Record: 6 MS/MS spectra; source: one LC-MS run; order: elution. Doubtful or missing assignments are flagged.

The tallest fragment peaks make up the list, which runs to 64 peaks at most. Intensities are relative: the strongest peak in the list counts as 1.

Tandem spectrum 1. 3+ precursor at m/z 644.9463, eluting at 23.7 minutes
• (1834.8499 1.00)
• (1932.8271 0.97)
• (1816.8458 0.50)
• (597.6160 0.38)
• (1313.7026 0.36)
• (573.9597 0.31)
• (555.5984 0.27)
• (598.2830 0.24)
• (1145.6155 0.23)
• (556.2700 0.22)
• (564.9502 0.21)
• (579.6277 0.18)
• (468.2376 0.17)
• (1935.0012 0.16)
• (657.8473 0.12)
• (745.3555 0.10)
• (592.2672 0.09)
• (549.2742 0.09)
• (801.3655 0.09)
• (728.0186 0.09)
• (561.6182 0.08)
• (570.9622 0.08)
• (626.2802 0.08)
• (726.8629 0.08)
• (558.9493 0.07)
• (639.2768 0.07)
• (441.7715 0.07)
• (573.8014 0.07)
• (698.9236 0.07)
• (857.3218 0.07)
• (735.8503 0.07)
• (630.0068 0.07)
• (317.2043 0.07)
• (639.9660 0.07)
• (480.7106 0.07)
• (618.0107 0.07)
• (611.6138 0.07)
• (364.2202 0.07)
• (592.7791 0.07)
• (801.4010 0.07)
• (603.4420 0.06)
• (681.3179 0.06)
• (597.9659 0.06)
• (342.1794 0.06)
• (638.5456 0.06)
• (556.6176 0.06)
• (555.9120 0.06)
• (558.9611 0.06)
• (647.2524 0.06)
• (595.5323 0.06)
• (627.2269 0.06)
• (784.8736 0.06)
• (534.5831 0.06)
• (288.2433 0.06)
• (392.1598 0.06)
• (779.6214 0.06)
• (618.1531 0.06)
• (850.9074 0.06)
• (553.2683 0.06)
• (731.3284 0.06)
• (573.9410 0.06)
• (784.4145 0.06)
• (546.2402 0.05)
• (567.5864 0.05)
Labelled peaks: parent at 1932.8271 | y12 at 1313.7026 | y15^3+ at 555.5984 | y10 at 1145.6155 | y5-NH3 at 556.2700 | y8^2+ at 468.2376 | parent-NH3^3+ at 639.2768 | y6-H2O^2+ at 342.1794
Sequence: TS(ph)PSS(ph)PAPLPHQEATPR, less likely, 35%; alternatively TS(ph)PS(ph)SPAPLPHQEATPR, less likely, 5%; alternatively T(ph)SPSS(ph)PAPLPHQEATPR, less likely, 5%; alternatively TSPS(ph)S(ph)PAPLPHQEATPR, less likely, 5%; alternatively anything else, about even, 50%

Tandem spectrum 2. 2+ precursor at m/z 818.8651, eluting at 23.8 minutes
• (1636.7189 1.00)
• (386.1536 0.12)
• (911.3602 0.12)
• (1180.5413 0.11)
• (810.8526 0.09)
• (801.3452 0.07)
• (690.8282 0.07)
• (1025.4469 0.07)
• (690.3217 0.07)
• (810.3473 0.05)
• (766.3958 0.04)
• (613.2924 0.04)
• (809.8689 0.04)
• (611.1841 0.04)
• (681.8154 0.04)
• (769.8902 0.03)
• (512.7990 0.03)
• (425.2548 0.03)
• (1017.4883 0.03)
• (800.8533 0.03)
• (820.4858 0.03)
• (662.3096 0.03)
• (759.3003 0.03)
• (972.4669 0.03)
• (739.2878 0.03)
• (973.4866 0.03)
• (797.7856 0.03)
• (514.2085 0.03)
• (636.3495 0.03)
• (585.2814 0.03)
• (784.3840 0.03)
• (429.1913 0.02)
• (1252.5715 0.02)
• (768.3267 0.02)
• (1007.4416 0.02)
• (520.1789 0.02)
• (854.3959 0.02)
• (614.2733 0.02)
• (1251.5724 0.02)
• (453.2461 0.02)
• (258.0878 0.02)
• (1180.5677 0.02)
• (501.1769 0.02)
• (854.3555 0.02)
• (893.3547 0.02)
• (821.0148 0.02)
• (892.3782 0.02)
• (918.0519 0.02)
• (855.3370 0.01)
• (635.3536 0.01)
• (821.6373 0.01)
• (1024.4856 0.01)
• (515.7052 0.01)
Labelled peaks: parent at 1636.7189 | b4 at 386.1536 | y7 at 911.3602 | y10 at 1180.5413 | parent-NH3^2+ isotope at 810.8526 | y13^2+ isotope at 690.8282 | y13^2+ at 690.3217 | parent-NH3^2+ at 810.3473 | parent-H2O^2+ at 809.8689 | int. HTEY(ph) at 611.1841 | y13-NH3^2+ at 681.8154 | b11 at 1017.4883 | y5-H2O at 739.2878 | b6 at 514.2085 | y11 isotope at 1252.5715 | y8-NH3 at 1007.4416 | y11 at 1251.5724 | int. PGAAGV at 453.2461 | b2 at 258.0878 | y3-H2O at 501.1769 | y6 at 854.3555 | y7-H2O at 893.3547
Sequence: C(cam)PGAAGVLGPHTEY(ph)K, highly likely, 95%

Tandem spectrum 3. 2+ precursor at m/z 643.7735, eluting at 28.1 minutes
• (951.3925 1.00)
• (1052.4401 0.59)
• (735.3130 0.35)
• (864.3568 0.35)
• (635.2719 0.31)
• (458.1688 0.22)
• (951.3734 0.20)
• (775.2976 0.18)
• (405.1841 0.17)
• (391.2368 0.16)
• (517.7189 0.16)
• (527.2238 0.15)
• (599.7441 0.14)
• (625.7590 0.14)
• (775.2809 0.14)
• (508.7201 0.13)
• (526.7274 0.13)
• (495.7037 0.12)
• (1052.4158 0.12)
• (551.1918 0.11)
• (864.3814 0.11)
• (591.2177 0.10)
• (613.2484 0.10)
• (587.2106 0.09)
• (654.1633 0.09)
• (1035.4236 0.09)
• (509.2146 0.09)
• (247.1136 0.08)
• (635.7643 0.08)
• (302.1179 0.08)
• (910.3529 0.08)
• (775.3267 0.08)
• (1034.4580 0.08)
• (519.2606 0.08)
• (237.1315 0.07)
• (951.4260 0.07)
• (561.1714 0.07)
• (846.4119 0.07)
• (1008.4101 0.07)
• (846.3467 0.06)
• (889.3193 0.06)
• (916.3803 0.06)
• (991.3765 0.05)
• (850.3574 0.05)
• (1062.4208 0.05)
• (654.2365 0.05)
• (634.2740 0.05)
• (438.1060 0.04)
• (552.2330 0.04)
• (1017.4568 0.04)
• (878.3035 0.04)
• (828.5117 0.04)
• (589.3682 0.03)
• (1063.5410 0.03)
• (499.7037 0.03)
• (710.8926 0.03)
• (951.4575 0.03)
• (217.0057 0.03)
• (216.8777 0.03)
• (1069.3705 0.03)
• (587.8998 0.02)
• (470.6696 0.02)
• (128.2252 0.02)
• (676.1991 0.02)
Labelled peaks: y7 at 951.3925 | y8 at 1052.4401 | y5 at 735.3130 | y6 at 864.3568 | b6-H2O at 635.2719 | int. TY(ph)L at 458.1688 | b4-H2O at 405.1841 | y3 at 391.2368 | y8-H2O^2+ at 517.7189 | y9-NH3^2+ at 599.7441 | y8^2+ at 526.7274 | int. ETY(ph)L at 587.2106 | y8-NH3 at 1035.4236 | y6-H2O at 846.3467 | b8-H2O at 991.3765 | y4 at 634.2740 | b5 at 552.2330 | b7-H2O at 878.3035
Sequence: AYTSETY(ph)LMK, almost certain, 99%

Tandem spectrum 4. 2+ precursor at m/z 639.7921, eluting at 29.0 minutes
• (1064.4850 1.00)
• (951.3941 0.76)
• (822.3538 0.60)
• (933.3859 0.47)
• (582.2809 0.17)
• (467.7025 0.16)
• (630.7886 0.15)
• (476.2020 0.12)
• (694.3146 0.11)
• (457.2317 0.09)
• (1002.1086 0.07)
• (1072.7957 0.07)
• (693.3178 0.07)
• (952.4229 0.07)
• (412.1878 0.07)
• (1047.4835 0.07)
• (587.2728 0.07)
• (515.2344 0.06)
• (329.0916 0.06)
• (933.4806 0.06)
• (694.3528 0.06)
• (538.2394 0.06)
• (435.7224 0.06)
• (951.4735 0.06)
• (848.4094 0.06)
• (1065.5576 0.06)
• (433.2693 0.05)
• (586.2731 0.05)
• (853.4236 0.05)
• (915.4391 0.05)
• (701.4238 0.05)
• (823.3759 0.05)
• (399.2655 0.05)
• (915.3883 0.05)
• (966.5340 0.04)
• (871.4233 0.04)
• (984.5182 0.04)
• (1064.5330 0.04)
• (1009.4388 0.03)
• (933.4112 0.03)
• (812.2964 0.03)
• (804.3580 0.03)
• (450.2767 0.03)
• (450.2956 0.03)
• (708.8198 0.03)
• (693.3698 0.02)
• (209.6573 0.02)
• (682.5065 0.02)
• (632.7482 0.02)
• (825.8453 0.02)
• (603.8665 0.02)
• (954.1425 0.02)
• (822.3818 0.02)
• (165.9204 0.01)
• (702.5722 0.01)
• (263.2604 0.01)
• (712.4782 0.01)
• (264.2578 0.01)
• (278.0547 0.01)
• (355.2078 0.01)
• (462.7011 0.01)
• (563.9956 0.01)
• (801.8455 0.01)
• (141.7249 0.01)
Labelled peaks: y8 at 1064.4850 | y7 at 951.3941 | y6 at 822.3538 | y7-H2O at 933.3859 | parent-H2O^2+ at 630.7886 | y7^2+ at 476.2020 | b4 at 457.2317 | b7^2+ at 412.1878 | b8 at 951.4735 | y7-H3PO4 at 853.4236 | b7 at 823.3759 | y6-H2O at 804.3580
Sequence: VDLEKS(ph)AKT(ph)K, more likely than not, 70%; alternatively anything else, less likely, 30%

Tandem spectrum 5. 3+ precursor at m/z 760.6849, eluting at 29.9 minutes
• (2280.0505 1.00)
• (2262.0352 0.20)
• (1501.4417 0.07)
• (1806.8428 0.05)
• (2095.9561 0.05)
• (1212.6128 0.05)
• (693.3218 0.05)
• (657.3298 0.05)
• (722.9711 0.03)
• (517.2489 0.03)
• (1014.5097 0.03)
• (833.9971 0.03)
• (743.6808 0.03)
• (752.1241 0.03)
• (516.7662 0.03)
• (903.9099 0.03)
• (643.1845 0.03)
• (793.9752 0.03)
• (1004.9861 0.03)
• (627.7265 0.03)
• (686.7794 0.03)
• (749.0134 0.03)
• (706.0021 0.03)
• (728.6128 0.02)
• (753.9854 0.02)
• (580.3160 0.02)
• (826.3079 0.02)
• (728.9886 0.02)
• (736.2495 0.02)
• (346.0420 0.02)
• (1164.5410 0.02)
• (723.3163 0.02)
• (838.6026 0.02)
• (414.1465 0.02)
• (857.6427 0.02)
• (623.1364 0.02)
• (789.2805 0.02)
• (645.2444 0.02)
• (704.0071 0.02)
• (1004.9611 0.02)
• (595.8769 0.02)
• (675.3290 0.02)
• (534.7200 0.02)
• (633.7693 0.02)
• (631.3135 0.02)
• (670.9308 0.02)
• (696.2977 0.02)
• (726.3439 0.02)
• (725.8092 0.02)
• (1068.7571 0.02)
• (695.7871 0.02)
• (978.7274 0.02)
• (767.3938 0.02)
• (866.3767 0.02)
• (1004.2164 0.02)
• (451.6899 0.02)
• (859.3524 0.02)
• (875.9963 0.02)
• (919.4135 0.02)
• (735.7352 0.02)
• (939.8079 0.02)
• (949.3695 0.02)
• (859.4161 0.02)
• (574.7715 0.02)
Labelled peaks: y16 at 1806.8428 | y19 at 2095.9561 | y12 at 1212.6128 | y13^2+ at 657.3298 | y10 at 1014.5097 | y16^2+ at 903.9099 | y18^2+ at 1004.9611 | b9^2+ at 534.7200 | b11^2+ at 633.7693 | b13^2+ at 725.8092 | b8-H2O at 949.3695
Sequence: SPSTTY(ph)LHTPTPSEDAAIPSK, highly likely, 90%

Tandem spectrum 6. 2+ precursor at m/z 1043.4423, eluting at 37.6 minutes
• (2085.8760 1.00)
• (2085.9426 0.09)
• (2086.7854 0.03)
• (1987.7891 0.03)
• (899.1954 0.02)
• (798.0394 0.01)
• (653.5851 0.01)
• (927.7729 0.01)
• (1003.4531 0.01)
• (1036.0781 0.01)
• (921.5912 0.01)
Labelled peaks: parent at 2085.8760
Sequence: DRGPMY(ph)DDPTLPEGWTR, about even, 40%; alternatively DRGPMYDDPT(ph)LPEGWTR, less likely, 10%; alternatively DRGPMYDDPTLPEGWT(ph)R, less likely, 10%; alternatively anything else, about even, 40%

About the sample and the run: The sample originates from Homo sapiens. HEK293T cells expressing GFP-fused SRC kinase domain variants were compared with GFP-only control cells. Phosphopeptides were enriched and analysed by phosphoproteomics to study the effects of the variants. Lysate digested with EasyPep Mini kit; phosphopeptides enriched with High-Select TiO2 kit; LC-MS/MS. Proteins were digested with trypsin.